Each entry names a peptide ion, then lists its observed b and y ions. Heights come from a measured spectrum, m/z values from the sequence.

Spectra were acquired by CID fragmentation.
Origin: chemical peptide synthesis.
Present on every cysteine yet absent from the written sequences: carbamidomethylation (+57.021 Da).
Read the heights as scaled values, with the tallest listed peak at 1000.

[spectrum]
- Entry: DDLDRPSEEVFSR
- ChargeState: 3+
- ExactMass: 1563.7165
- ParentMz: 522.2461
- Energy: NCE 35
175.119=24 "y1"
231.061=179 "b2"
254.648=48 "y4^2"
262.151=71 "y2"
319.169=12 "y5^2"
344.145=83 "b3"
383.690=12 "y6^2"
400.183=24 "b7^2"
409.219=583 "y3"
459.172=48 "b4"
464.704=190 "b8^2"
475.733=143 "y8^2"
508.288=202 "y4"
529.225=143 "b9^2"
553.783=131 "y9^2"
578.759=298 "b10^2"
611.297=750 "y10^2"
615.273=71 "b5"
637.330=119 "y5"
652.294=71 "b11^2"
667.839=1000 "y11^2"
695.810=24 "b12^2"
725.352=24 "y12^2"
766.373=24 "y6"
799.358=24 "b7"
928.401=36 "b8"
1057.443=71 "b9"

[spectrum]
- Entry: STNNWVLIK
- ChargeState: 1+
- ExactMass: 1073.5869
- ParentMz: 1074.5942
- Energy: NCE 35
373.281=367 "y3"
417.173=133 "b4"
472.349=533 "y4"
603.252=667 "b5"
658.429=317 "y5"
702.321=517 "b6"
772.472=233 "y6"
815.405=1000 "b7"
886.515=250 "y7"
928.489=933 "b8"
987.562=17 "y8"

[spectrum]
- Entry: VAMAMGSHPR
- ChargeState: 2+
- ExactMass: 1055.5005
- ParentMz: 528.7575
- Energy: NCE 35
171.113=50 "b2"
175.119=60 "y1"
272.172=360 "y2"
302.153=160 "b3"
342.666=90 "y6^2"
373.190=200 "b4"
378.185=140 "y7^2"
409.231=160 "y3"
443.705=1000 "y8^2"
479.223=390 "y9^2"
496.263=150 "y4"
504.231=120 "b5"
553.284=890 "y5"
561.252=30 "b6"
648.284=20 "b7"
684.325=790 "y6"
755.362=500 "y7"
785.343=320 "b8"
882.396=20 "b9"
886.402=260 "y8"
957.439=30 "y9"

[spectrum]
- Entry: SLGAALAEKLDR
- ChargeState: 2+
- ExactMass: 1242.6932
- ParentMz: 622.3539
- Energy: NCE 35
175.119=22 "y1"
201.123=44 "b2"
258.145=121 "b3"
290.146=55 "y2"
329.182=55 "b4"
366.206=44 "y6^2"
400.219=99 "b5"
403.230=154 "y3"
422.748=66 "y7^2"
458.267=187 "y8^2"
477.785=22 "b10^2"
493.785=176 "y9^2"
513.303=110 "b6"
522.296=890 "y10^2"
531.325=374 "y4"
535.298=11 "b11^2"
578.838=121 "y11^2"
584.340=55 "b7"
660.367=385 "y5"
713.383=110 "b8"
731.405=1000 "y6"
841.478=55 "b9"
844.489=637 "y7"
915.526=461 "y8"
954.562=66 "b10"
986.563=55 "y9"
1043.584=297 "y10"
1069.589=253 "b11"

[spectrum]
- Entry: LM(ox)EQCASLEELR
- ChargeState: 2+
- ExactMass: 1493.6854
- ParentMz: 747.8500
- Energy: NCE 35
261.127=160 "b2"
288.203=190 "y2"
390.169=80 "b3"
417.246=280 "y3"
518.228=160 "b4"
546.288=440 "y4"
553.269=20 "y9^2"
617.790=10 "y10^2"
659.372=290 "y5"
678.259=130 "b5"
691.308=200 "y11^2"
817.441=450 "y7"
836.328=80 "b7"
949.412=130 "b8"
977.472=690 "y8"
1078.454=120 "b9"
1105.531=320 "y9"
1207.497=90 "b10"
1234.573=1000 "y10"
1320.581=100 "b11"

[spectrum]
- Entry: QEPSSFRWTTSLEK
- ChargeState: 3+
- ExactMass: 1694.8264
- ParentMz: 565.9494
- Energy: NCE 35
258.108=30 "b2"
476.271=10 "y4"
510.777=30 "y8^2"
529.225=10 "b5"
560.265=1000 "b9^2"
577.319=20 "y5"
584.311=30 "y9^2"
627.828=50 "y10^2"
671.344=30 "y11^2"
710.846=10 "b12^2"
719.870=380 "y12^2"
784.391=20 "y13^2"